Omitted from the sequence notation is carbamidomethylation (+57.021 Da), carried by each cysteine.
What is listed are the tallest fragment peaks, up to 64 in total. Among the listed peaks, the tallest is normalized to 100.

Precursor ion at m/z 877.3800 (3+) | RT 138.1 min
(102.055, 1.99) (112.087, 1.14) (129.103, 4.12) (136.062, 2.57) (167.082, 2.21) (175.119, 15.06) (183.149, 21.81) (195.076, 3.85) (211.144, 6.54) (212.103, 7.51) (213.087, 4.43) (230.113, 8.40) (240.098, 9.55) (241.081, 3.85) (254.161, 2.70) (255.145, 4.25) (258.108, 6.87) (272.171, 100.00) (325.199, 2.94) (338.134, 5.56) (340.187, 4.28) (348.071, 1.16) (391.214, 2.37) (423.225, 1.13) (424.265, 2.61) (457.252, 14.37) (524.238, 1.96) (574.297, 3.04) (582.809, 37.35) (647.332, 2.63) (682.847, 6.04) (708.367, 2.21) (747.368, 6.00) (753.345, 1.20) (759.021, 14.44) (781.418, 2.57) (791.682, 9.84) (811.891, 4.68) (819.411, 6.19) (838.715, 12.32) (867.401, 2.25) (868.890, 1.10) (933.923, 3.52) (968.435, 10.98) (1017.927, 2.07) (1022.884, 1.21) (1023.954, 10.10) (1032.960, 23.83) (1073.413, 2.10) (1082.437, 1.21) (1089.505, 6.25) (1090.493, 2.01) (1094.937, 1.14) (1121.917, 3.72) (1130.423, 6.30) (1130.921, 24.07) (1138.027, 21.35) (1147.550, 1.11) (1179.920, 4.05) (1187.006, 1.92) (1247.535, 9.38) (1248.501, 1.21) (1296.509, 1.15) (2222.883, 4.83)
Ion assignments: 175.12 (y(1)) | 457.25 (y(4)) | 582.81 (y(10)^2+) | 647.33 (y(11)^2+) | 682.85 (y(12)^2+) | 747.37 (y(13)^2+) | 811.89 (y(14)^2+) | 933.92 (y(16)^2+) | 1187.01 (y(20)^2+) | 791.68 (y(20)^3+) | 258.11 (b(2)) | 574.30 (y(10)-NH3^2+) | 867.40 (y(15)-H2O^2+) | 968.44 (y(17)-H3PO4^2+) | 1032.96 (y(18)-H3PO4^2+) | 1089.51 (y(19)-H3PO4^2+) | 1138.03 (y(20)-H3PO4^2+) | 240.10 (b(2)-H2O) | 241.08 (b(2)-NH3) | 338.13 (b(3)-NH3) | 230.11 (a(2)) | 340.19 (internal-EPI) | 708.37 (internal-PPREVE) | 102.06 (immonium E) | 112.09 (immonium R-NH3)
Best hit: QEPIES[Phospho]DEEEAEPPREVEPGQR (prob. 0.99)
Chemical formula: C105H165N30O47P | Precursor mass error: +0.0 ppm | Matched intensity: 43% | Bond coverage: 9 of 21 | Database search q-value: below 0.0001 | Protein's organism: Homo sapiens | Precursor neutral mass: 2629.118 Da

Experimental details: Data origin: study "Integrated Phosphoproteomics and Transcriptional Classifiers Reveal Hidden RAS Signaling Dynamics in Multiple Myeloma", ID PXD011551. Species sampled: Homo sapiens. Sample details: health: multiple myeloma; strain: AMO-1; extract: phosphopeptide enrichment (Fe3+-IMAC). Digestion of the proteins employed trypsin. Precursors were fragmented using HCD; instrument: Q Exactive Plus.